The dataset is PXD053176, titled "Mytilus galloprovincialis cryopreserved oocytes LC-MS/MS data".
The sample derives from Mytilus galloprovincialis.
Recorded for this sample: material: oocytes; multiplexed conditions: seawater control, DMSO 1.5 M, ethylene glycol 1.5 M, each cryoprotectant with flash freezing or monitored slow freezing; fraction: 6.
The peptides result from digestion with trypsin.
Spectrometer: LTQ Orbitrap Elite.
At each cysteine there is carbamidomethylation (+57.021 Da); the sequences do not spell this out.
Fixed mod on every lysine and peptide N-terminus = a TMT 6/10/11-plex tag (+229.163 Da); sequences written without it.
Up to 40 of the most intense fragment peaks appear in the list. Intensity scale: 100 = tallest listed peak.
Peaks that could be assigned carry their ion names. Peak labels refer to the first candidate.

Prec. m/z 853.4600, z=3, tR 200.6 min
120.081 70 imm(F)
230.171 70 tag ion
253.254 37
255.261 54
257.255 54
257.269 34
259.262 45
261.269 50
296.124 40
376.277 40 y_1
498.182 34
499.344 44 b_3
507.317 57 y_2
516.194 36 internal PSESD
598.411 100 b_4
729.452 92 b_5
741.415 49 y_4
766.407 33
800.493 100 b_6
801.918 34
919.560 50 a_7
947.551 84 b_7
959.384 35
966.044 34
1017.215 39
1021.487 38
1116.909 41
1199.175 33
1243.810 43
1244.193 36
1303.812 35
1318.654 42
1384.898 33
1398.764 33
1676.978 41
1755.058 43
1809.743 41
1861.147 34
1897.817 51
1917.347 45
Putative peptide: IGVVMAFIPSESDELAYMK
Confidence in the match: high
Alternative assignments: none found
Modified residues: only the fixed ones
Molecular formula: C111[13C]8H190N22[15N]2O33S2
Precursor error: +0.2 ppm
Intensity explained: 42%
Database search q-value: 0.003
Protein: Uncharacterized protein (MGAL_10B060635, A0A8B6GB76)
Protein positions: 78-96
Order not fixed by the main ion series: I1-V3, I8-L15, A16-Y17